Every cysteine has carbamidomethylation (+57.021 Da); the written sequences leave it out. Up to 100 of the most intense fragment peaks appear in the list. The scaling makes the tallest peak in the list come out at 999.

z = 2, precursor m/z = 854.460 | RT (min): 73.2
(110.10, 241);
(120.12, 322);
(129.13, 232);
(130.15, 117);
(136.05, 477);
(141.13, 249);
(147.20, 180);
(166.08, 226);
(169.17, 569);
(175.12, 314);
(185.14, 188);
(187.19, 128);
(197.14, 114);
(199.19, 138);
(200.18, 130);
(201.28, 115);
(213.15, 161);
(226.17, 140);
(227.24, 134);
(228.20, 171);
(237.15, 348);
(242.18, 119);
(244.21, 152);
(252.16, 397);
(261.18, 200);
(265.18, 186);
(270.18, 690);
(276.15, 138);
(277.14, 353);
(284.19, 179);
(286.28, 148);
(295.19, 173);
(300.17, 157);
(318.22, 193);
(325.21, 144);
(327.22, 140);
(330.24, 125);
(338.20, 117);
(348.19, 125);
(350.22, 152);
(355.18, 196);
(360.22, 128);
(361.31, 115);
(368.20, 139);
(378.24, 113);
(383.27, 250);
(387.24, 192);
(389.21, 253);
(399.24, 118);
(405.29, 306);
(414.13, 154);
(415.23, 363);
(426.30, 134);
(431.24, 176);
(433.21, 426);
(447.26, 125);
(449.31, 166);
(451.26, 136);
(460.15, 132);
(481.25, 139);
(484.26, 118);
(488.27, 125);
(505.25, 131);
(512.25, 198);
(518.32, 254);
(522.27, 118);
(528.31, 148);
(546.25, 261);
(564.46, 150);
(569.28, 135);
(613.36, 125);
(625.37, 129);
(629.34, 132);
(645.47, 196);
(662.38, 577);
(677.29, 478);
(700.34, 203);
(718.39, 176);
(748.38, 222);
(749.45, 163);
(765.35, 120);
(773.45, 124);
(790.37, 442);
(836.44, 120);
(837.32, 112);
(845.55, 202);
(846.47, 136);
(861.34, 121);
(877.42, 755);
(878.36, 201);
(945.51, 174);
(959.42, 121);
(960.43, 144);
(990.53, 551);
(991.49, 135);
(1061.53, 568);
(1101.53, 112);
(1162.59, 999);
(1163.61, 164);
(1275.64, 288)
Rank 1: PATYLTALSQPNLYR
Reliability: confident, 99%
Molecular formula: C78H122N20O23
Calculated mass: 1706.8992 Da
Bond coverage: 12 of 14
Measured neutral mass: 1706.905 Da
Order not fixed by the main ion series: P1-A2, P11-N12
Annotated peaks: [(175.12, "y1"), (338.20, "y2"), (451.26, "y3"), (662.38, "y5"), (790.37, "y6"), (877.42, "y7"), (990.53, "y8"), (1061.53, "y9"), (1162.59, "y10"), (1275.64, "y11"), (169.17, "b2"), (270.18, "b3"), (433.21, "b4"), (546.25, "b5"), (718.39, "b7"), (252.16, "b3-H2O"), (415.23, "b4-H2O"), (528.31, "b5-H2O"), (629.34, "b6-H2O"), (700.34, "b7-H2O"), (141.13, "a2"), (242.18, "a3"), (518.32, "a5"), (845.55, "p-H2O²⁺"), (136.05, "Y immonium"), (878.36, "y7 M+1"), (991.49, "y8 M+1"), (1163.61, "y10 M+1")]

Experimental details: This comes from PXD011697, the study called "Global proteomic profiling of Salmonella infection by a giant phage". Sample: Salmonella phage SPN3US. Experimental condition: material: cells; medium: M9CA medium with glucose. Proteins were cut into peptides with trypsin. Measurements were performed with Orbitrap Fusion Lumos as the instrument. Expect fragment mass errors of up to 0.5 m/z.